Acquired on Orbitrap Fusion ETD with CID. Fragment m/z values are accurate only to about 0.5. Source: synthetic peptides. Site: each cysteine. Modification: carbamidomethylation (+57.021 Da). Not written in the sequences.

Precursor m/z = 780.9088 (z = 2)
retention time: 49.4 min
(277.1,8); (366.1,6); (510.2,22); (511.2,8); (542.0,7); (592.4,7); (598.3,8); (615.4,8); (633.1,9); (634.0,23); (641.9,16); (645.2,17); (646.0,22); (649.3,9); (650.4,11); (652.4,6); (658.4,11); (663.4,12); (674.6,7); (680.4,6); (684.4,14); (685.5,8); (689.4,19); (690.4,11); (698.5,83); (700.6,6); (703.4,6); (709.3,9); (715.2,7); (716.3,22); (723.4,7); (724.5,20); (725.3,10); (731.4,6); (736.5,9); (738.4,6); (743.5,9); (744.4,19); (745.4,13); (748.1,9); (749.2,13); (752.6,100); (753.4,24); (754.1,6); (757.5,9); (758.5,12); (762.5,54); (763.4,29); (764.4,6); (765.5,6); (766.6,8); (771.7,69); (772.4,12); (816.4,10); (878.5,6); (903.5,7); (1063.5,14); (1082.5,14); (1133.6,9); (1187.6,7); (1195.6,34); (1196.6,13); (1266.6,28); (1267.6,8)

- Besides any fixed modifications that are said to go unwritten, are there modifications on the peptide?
  No.

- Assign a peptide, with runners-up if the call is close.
  IGTLLCSTHVLAEF
Confidence in the match: 99%
Runners-up: none close

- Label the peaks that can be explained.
  y2-H2O 277.1 | y3 366.1 | b11(2+) 598.3 | b12(2+) 634.0 | b6 658.4 | b13(2+) 698.5 | y13(2+) 724.5 | b7 745.4 | parent-H2O(2+) 771.7 | y7 816.4 | y8 903.5 | y9 1063.5 | b10 1082.5 | b11 1195.6 | b11 iso1 1196.6 | b12 1266.6 | b12 iso1 1267.6